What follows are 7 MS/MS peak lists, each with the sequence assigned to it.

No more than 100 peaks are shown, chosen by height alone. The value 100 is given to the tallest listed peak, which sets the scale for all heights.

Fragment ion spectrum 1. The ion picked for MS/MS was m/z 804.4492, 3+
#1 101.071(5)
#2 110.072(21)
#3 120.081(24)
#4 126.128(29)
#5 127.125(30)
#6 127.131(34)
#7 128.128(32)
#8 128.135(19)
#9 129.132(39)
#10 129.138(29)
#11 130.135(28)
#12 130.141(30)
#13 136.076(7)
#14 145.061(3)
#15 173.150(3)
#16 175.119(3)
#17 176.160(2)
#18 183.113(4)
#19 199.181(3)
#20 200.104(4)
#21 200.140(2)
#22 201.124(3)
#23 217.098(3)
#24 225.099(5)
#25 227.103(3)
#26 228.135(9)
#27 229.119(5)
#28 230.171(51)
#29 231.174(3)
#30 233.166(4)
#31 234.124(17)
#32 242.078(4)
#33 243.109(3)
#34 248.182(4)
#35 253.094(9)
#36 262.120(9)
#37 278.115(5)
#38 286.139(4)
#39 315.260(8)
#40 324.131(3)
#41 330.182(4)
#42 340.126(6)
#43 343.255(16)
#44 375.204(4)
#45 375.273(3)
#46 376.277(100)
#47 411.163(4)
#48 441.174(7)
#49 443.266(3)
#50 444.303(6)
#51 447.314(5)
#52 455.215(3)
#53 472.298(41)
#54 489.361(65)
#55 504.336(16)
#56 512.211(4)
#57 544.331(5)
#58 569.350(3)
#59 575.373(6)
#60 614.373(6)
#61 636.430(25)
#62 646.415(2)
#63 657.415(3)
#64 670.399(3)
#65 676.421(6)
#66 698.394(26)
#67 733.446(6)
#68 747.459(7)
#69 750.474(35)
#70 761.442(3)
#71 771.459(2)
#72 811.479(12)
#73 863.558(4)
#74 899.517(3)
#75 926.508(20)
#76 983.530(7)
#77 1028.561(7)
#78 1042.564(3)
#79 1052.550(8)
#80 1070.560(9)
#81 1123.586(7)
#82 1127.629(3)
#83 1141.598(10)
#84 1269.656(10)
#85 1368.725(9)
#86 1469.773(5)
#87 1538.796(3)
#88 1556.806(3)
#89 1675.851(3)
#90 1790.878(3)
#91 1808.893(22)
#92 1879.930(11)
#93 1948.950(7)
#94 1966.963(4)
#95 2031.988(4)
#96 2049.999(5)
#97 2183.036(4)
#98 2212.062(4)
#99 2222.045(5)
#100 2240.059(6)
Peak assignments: 101.07 [Imm-Q] | 120.08 [Imm-F] | 126.13 [tag reporter] | 127.13 [tag reporter] | 127.13 [tag reporter] | 128.13 [tag reporter] | 128.14 [tag reporter] | 129.13 [tag reporter] | 129.14 [tag reporter] | 130.14 [tag reporter] | 130.14 [tag reporter] | 136.08 [Imm-Y] | 200.10 [int. AGA] | 230.17 [tag ion] | 231.17 [tag ion M+1] | 375.20 [int. NFL] | 376.28 [y1] | 447.31 [y2] | 504.34 [y3] | 544.33 [b3] | 575.37 [y4] | 657.42 [b4] | 676.42 [y5] | 747.46 [y6] | 771.46 [b5] | 899.52 [b6] | 1028.56 [b7] | 1127.63 [b8]
Call: AK(tmt)DINQEVYNFLATAGAK(tmt)
Conf.: 99%
Elemental formula: C103[13C]8H177N25[15N]2O32
Share of listed intensity explained: 47%

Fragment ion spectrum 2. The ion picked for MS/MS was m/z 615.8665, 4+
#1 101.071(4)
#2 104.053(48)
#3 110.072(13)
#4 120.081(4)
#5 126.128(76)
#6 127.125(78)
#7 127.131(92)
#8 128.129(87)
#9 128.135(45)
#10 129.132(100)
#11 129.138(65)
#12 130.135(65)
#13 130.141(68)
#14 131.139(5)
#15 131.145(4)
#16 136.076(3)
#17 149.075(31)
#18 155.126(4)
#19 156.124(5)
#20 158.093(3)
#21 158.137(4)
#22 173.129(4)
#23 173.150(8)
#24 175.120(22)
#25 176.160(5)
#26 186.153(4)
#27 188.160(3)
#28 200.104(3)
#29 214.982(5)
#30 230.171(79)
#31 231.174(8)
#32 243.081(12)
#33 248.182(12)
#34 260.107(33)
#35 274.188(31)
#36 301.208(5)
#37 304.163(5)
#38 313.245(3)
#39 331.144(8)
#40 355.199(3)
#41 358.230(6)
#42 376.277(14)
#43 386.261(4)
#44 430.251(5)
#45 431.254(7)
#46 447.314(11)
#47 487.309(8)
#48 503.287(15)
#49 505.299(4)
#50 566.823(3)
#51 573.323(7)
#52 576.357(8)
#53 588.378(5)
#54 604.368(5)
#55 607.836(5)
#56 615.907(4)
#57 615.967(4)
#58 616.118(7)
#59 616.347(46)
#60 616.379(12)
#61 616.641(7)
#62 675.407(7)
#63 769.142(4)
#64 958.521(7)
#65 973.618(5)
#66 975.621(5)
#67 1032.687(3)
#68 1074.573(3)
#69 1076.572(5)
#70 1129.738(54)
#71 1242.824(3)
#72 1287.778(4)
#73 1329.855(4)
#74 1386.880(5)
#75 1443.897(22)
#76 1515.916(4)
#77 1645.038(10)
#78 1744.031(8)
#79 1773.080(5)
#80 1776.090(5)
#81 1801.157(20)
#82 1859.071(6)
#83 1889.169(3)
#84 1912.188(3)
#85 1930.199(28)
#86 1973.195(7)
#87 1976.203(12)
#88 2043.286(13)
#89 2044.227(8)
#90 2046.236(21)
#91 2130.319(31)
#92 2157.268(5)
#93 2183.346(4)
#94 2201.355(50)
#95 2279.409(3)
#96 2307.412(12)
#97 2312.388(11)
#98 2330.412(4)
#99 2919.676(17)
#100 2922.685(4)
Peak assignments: 101.07 [Imm-Q] | 104.05 [Imm-M] | 126.13 [tag reporter] | 127.13 [tag reporter] | 127.13 [tag reporter] | 128.13 [tag reporter] | 128.14 [tag reporter] | 129.13 [tag reporter] | 129.14 [tag reporter] | 130.14 [tag reporter] | 130.14 [tag reporter] | 131.14 [tag reporter] | 131.15 [tag reporter] | 200.10 [int. QA] | 230.17 [tag ion] | 231.17 [tag ion M+1] | 243.08 [b2-NH3] | 260.11 [b2] | 331.14 [b3] | 355.20 [int. GSLP] | 376.28 [y1] | 447.31 [y2] | 487.31 [int. EK(tmt)] | 576.36 [y3] | 1032.69 [y5] | 1129.74 [y6] | 1242.82 [y7] | 1329.86 [y8] | 1386.88 [y9] | 1443.90 [y10] | 1801.16 [y11] | 1912.19 [y12-H2O] | 1930.20 [y12] | 2043.29 [y13] | 2130.32 [y14] | 2183.35 [y15-H2O] | 2201.36 [y15] | 2312.39 [y16-NH3]
Call: MQASIEK(tmt)GGSLPK(tmt)VEAK(tmt)
Conf.: 99%
Elemental formula: C100[13C]12H193N24[15N]3O31S
Share of listed intensity explained: 70%

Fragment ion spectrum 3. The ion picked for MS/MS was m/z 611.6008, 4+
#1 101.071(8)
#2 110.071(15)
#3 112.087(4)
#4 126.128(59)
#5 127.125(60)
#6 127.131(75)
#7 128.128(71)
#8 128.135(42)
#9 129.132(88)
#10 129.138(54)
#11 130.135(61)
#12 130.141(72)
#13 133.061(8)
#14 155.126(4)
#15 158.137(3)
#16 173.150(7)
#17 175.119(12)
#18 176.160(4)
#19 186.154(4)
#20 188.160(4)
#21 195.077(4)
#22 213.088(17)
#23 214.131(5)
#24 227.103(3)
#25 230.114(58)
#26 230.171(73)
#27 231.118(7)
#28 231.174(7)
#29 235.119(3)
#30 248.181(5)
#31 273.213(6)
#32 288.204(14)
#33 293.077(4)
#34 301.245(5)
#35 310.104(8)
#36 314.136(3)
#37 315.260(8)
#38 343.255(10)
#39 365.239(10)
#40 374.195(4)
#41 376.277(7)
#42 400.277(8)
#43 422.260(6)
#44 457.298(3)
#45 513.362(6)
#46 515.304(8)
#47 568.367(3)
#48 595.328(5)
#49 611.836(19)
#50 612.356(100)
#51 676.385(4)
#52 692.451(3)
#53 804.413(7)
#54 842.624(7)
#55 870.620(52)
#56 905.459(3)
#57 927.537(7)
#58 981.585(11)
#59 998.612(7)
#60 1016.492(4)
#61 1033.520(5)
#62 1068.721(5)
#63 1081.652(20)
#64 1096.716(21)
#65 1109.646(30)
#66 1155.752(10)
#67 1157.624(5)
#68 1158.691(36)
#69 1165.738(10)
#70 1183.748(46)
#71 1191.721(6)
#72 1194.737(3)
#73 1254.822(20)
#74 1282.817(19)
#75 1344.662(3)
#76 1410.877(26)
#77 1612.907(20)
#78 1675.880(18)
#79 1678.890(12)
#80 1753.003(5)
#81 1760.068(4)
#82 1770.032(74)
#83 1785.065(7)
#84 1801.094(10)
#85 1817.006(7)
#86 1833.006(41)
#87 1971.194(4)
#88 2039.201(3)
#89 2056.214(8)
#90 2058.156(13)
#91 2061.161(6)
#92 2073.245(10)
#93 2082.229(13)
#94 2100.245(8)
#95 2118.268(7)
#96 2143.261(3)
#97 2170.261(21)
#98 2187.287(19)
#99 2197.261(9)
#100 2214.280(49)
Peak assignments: 101.07 [Imm-Q] | 110.07 [Imm-H] | 112.09 [Imm-R-NH3] | 126.13 [tag reporter] | 127.13 [tag reporter] | 127.13 [tag reporter] | 128.13 [tag reporter] | 128.14 [tag reporter] | 129.13 [tag reporter] | 129.14 [tag reporter] | 130.14 [tag reporter] | 130.14 [tag reporter] | 133.06 [y1] | 213.09 [y2-NH3] | 230.11 [y2] | 230.17 [tag ion] | 231.12 [y2 M+1] | 231.17 [tag ion M+1] | 314.14 [int. PES] | 315.26 [a1] | 343.26 [b1] | 400.28 [b2] | 513.36 [b3] | 842.62 [a4] | 870.62 [b4] | 1016.49 [y9-NH3] | 1033.52 [y9] | 1068.72 [a6] | 1096.72 [b6] | 1155.75 [a7] | 1165.74 [b7-H2O] | 1183.75 [b7] | 1254.82 [a8] | 1282.82 [b8] | 1410.88 [b9] | 1801.09 [b12] | 2082.23 [b15-H2O] | 2100.25 [b15] | 2197.26 [b16-NH3] | 2214.28 [b16]
Call: (tmt)-LGIK(tmt)PESVQPHRPTTNPN
Conf.: 99%
Elemental formula: C102[13C]8H181N29[15N]2O31
Share of listed intensity explained: 62%
Specificity: one end was not made by the enzyme

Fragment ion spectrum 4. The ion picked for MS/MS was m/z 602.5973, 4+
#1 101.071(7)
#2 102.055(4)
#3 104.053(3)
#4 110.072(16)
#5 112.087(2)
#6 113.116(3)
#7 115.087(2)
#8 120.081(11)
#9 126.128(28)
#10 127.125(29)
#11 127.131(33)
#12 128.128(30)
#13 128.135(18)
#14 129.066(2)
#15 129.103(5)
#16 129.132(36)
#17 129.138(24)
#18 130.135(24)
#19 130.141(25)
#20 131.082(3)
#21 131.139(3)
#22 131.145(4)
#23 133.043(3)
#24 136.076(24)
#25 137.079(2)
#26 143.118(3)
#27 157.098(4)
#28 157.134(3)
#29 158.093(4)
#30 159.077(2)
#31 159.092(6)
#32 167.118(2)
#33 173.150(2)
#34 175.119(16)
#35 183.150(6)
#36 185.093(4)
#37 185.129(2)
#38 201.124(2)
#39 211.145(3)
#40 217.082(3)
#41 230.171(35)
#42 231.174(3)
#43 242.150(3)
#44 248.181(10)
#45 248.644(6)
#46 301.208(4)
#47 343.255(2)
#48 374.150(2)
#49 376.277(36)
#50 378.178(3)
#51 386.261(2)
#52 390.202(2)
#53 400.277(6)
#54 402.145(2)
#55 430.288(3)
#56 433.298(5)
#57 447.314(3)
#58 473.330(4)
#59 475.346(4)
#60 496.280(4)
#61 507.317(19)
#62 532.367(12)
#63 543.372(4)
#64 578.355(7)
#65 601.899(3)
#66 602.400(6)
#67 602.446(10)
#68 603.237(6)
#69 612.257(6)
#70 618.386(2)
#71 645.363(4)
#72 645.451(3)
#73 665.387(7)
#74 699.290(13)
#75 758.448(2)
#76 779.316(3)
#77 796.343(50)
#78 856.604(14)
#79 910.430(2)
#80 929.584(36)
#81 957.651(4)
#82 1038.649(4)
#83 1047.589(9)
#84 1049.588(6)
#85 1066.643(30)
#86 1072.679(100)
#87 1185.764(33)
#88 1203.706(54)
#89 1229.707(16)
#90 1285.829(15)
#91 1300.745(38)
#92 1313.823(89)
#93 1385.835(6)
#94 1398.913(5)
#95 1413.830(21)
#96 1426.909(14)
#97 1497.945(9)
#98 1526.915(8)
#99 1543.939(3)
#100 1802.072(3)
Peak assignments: 101.07 [Imm-Q] | 112.09 [Imm-R-NH3] | 126.13 [tag reporter] | 127.13 [tag reporter] | 127.13 [tag reporter] | 128.13 [tag reporter] | 128.14 [tag reporter] | 129.13 [tag reporter] | 129.14 [tag reporter] | 130.14 [tag reporter] | 130.14 [tag reporter] | 131.14 [tag reporter] | 131.15 [tag reporter] | 133.04 [Imm-C(cam)] | 136.08 [Imm-Y] | 137.08 [Imm-Y M+1] | 157.10 [int. PS-CO] | 157.13 [int. IA-CO] | 158.09 [y1-NH3] | 175.12 [y1] | 183.15 [int. LP-CO] | 185.09 [int. PS] | 185.13 [int. IA] | 211.15 [int. LP] | 217.08 [int. TD] | 230.17 [tag ion] | 231.17 [tag ion M+1] | 242.15 [int. IQ] | 301.21 [b1] | 378.18 [y3-NH3] | 400.28 [b2] | 402.15 [int. PSGC(cam)] | 612.26 [y5] | 699.29 [y6] | 779.32 [y7-NH3] | 796.34 [y7] | 856.60 [b4] | 957.65 [b5] | 1072.68 [b6] | 1185.76 [b7] | 1285.83 [a8] | 1313.82 [b8] | 1398.91 [a9] | 1426.91 [b9] | 1497.95 [b10]
Call: (tmt)-AVVK(tmt)TDIQIALPSGC(cam)YGR picked at isotope +1
Conf.: 99%
Elemental formula: C101[13C]8H182N26[15N]2O30S
Share of listed intensity explained: 61%

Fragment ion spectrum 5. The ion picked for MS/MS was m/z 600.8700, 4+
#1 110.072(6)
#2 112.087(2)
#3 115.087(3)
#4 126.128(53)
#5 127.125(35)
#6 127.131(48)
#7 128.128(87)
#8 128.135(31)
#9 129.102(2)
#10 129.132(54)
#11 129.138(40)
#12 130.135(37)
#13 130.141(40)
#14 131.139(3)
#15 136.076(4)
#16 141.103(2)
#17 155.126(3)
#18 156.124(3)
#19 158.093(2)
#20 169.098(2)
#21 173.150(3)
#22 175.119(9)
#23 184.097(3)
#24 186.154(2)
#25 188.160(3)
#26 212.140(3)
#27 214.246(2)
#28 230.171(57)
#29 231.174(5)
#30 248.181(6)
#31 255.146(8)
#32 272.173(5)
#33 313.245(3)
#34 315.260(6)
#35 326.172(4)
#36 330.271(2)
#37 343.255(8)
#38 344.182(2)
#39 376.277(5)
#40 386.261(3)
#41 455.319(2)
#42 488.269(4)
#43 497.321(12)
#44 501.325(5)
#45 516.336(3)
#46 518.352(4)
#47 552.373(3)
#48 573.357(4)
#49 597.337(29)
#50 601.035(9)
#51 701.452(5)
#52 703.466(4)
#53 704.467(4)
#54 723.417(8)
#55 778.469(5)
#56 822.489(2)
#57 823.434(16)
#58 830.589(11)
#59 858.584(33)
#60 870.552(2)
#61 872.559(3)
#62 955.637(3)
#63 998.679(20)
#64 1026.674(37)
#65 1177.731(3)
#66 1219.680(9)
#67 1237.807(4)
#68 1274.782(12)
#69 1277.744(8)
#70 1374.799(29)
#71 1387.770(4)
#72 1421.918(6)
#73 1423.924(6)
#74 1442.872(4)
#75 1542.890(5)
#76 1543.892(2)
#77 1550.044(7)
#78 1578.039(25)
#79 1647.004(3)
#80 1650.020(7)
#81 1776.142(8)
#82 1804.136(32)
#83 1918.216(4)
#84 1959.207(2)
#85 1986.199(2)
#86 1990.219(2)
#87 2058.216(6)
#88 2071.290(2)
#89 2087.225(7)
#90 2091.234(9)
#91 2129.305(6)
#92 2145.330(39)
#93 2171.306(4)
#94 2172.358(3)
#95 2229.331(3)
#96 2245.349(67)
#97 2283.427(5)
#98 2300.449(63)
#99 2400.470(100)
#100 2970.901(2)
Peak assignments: 112.09 [Imm-R-NH3] | 126.13 [tag reporter] | 127.13 [tag reporter] | 127.13 [tag reporter] | 128.13 [tag reporter] | 128.14 [tag reporter] | 129.13 [tag reporter] | 129.14 [tag reporter] | 130.14 [tag reporter] | 130.14 [tag reporter] | 131.14 [tag reporter] | 158.09 [y1-NH3] | 175.12 [y1] | 230.17 [tag ion] | 231.17 [tag ion M+1] | 255.15 [y2-NH3] | 272.17 [y2] | 315.26 [a1] | 343.26 [b1] | 501.33 [b3] | 516.34 [int. SAK(tmt)] | 552.37 [int. PPK(tmt)] | 597.34 [y4] | 723.42 [y10++] | 778.47 [int. PPK(tmt)PE] | 823.43 [y6] | 830.59 [a4] | 858.58 [b4] | 955.64 [b5] | 998.68 [a6] | 1026.67 [b6] | 1277.74 [y8] | 1374.80 [y9] | 1542.89 [y11] | 1543.89 [y11 M+1] | 1550.04 [a9] | 1578.04 [b9] | 1776.14 [a11] | 1804.14 [b11] | 2058.22 [y14] | 2129.31 [b13] | 2400.47 [prec]
Call: (tmt)-LSAK(tmt)PAPPK(tmt)PEPK(succ)PR
Conf.: 85%
Elemental formula: C102[13C]12H189N24[15N]3O28
Share of listed intensity explained: 70%

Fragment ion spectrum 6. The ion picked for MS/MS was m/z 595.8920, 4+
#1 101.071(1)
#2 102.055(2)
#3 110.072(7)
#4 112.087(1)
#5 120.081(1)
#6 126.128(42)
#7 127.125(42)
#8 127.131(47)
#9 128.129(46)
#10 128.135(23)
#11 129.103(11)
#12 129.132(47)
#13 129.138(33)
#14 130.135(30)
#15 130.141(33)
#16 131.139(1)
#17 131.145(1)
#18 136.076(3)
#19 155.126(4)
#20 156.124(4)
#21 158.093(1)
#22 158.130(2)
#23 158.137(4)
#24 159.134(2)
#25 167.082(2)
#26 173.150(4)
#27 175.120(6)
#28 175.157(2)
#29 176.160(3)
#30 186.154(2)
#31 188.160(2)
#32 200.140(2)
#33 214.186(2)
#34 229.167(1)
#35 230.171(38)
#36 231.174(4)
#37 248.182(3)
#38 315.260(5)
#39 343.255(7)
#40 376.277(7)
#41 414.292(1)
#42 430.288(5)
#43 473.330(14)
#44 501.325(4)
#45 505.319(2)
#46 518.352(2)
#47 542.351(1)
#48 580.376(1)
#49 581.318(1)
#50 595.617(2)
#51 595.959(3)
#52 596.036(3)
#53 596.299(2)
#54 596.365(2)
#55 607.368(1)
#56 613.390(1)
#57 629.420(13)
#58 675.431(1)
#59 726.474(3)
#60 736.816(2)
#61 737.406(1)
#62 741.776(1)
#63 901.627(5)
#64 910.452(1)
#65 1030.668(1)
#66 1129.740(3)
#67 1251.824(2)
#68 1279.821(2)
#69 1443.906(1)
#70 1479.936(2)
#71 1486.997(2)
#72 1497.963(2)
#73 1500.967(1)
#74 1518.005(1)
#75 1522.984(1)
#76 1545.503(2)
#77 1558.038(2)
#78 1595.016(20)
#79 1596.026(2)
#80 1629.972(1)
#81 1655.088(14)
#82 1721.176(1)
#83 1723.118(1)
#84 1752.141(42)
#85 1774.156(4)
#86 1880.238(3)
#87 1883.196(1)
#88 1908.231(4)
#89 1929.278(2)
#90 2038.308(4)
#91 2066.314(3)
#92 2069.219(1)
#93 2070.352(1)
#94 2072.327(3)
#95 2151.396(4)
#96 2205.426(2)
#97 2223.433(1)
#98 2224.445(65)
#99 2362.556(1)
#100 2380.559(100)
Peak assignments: 102.06 [Imm-E] | 126.13 [tag reporter] | 127.13 [tag reporter] | 127.13 [tag reporter] | 128.13 [tag reporter] | 128.14 [tag reporter] | 129.13 [tag reporter] | 129.14 [tag reporter] | 130.14 [tag reporter] | 130.14 [tag reporter] | 131.14 [tag reporter] | 131.15 [tag reporter] | 230.17 [tag ion] | 231.17 [tag ion M+1] | 376.28 [y1] | 473.33 [y2] | 613.39 [int. SAK(tmt)P] | 629.42 [b4] | 726.47 [b5] | 901.63 [y4] | 1030.67 [y5] | 1129.74 [y6] | 1251.82 [b8] | 1479.94 [b10] | 1487.00 [y7] | 1558.04 [y8] | 1655.09 [y9] | 1752.14 [y10] | 1880.24 [a12] | 1908.23 [b12] | 2380.56 [prec]
Call: LSAK(tmt)PPAK(tmt)VEAK(tmt)PK(tmt)
Conf.: 99%
Elemental formula: C99[13C]16H198N22[15N]4O26
Share of listed intensity explained: 71%

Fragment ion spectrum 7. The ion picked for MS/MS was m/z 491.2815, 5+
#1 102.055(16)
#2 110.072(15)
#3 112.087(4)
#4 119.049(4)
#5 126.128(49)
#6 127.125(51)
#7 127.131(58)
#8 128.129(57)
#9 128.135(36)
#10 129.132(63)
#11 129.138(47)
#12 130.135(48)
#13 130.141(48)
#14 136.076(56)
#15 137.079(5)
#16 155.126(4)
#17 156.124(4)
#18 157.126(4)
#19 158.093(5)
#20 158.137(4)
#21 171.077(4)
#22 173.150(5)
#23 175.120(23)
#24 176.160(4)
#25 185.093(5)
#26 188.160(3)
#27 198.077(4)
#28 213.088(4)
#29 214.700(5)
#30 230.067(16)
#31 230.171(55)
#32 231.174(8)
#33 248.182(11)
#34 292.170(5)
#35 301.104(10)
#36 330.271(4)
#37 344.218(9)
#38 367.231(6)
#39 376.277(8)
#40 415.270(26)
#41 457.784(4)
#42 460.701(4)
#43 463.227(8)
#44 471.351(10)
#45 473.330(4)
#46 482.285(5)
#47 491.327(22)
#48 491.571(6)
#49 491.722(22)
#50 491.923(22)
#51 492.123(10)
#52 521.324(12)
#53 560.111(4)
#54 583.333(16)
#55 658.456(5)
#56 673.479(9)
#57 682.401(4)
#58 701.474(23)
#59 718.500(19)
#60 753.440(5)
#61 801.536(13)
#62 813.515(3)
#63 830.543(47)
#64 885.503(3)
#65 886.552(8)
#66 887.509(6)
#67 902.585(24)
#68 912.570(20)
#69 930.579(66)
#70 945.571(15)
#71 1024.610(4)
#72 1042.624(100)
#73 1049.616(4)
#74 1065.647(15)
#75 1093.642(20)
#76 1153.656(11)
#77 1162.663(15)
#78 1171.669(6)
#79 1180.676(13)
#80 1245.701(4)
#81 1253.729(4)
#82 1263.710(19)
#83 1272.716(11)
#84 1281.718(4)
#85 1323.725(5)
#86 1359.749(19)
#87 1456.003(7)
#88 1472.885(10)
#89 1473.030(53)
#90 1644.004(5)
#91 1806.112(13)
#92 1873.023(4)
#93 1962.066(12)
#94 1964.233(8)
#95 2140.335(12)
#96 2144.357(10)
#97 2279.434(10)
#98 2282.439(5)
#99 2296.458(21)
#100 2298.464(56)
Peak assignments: 102.06 [Imm-E] | 112.09 [Imm-R-NH3] | 126.13 [tag reporter] | 127.13 [tag reporter] | 127.13 [tag reporter] | 128.13 [tag reporter] | 128.14 [tag reporter] | 129.13 [tag reporter] | 129.14 [tag reporter] | 130.14 [tag reporter] | 130.14 [tag reporter] | 136.08 [Imm-Y] | 137.08 [Imm-Y M+1] | 158.09 [y1-NH3] | 175.12 [y1] | 185.09 [int. PN(deam)-CO] | 213.09 [int. PN(deam)] | 230.17 [tag ion] | 231.17 [tag ion M+1] | 344.22 [b1] | 415.27 [b3++] | 471.35 [int. LK(tmt)] | 673.48 [a2] | 701.47 [b2] | 801.54 [a3] | 813.52 [y5-NH3] | 830.54 [y5] | 902.59 [a4] | 912.57 [b4-H2O] | 930.58 [b4] | 945.57 [y6] | 1042.62 [y7] | 1065.65 [a5] | 1093.64 [b5] | 1153.66 [y8-H2O] | 1162.66 [b6-H2O] | 1171.67 [y8] | 1180.68 [b6] | 1253.73 [a7] | 1263.71 [b7-H2O] | 1272.72 [y9] | 1281.72 [b7] | 1359.75 [y10]
Call: (tmt)-NK(tmt)QTYSTEPN(deam)NLK(tmt)AR
Conf.: 99%
Elemental formula: C98[13C]12H181N26[15N]3O33
Share of listed intensity explained: 67%

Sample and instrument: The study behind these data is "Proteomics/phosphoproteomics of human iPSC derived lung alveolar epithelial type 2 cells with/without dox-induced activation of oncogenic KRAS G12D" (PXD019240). Species: Homo sapiens. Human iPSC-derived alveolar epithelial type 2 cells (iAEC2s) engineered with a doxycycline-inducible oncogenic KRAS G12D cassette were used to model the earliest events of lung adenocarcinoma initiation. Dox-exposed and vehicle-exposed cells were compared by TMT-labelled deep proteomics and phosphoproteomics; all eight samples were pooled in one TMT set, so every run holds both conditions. The digestion used trypsin. Tandem mass spectra were obtained on Q Exactive HF-X. The software merged each recognised isotope cluster into one peak at charge 1.